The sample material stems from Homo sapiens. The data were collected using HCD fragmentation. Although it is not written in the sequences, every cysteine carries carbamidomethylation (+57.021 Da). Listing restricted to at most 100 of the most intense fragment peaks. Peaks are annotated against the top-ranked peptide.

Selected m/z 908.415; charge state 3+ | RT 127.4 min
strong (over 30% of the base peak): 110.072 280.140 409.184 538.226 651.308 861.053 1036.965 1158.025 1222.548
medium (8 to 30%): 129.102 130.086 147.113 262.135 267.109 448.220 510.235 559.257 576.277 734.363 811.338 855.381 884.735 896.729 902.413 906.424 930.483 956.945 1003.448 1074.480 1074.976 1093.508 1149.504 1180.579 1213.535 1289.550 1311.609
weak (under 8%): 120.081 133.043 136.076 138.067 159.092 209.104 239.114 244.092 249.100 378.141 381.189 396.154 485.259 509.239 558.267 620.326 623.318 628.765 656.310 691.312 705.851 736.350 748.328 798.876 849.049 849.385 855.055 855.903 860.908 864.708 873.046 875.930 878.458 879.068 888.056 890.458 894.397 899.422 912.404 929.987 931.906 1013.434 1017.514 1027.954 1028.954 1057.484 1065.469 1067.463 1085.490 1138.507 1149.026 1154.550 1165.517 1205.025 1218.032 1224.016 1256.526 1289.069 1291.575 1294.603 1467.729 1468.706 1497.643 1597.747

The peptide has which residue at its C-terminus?
Lysine [K].

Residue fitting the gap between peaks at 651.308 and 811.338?
Measured gap 160.030 versus residue mass 160.031: a match to cysteine (C) with carbamidomethylation.

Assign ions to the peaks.
m/z 147.11: y1+
m/z 448.22: y3+
m/z 576.28: y4+
m/z 691.31: y5+
m/z 748.33: y6+
m/z 1017.51: y8+
m/z 1180.58: y9+
m/z 1311.61: y10+
m/z 656.31: y10++
m/z 705.85: y11++
m/z 1467.73: y12+
m/z 734.36: y12++
m/z 798.88: y13++
m/z 855.90: y14++
m/z 906.42: y15++
m/z 956.95: y16++
m/z 1036.97: y17++
m/z 1093.51: y18++
m/z 1158.03: y19++
m/z 1222.55: y20++
m/z 861.05: y21+++
m/z 884.74: y22+++
m/z 280.14: b3+
m/z 409.18: b4+
m/z 538.23: b5+
m/z 651.31: b6+
m/z 811.34: b7+
m/z 1013.43: b9+
m/z 1256.53: b11+
m/z 628.77: b11++
m/z 931.91: b16++
m/z 1074.48: b19++
m/z 1138.51: b20++
m/z 1289.07: b22++
m/z 129.10: y1-H2O+
m/z 130.09: y1-NH3+
m/z 558.27: y4-H2O+
m/z 559.26: y4-NH3+
m/z 1294.60: y10-NH3+
m/z 1027.95: y17-H2O++
m/z 1149.03: y19-H2O++
m/z 1149.50: y19-NH3++
m/z 1213.54: y20-H2O++
m/z 1065.47: b19-H2O++
m/z 381.19: a4+
m/z 510.24: a5+
m/z 623.32: a6+
m/z 902.41: prec-H2O+++
m/z 209.10: internal AH
m/z 239.11: internal HE-CO
m/z 244.09: internal NE
m/z 249.10: internal HE-H2O
m/z 267.11: internal HE
m/z 378.14: internal HEE-H2O
m/z 396.15: internal HEE
m/z 509.24: internal HEEI
m/z 110.07: imm(H)
m/z 133.04: imm(C(cam))
m/z 136.08: imm(Y)
m/z 159.09: imm(W)
m/z 1074.98: b19++ isotope

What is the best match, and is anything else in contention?
* AAHEEICTTNEGVMYRIGDQWDK (prob. 0.99)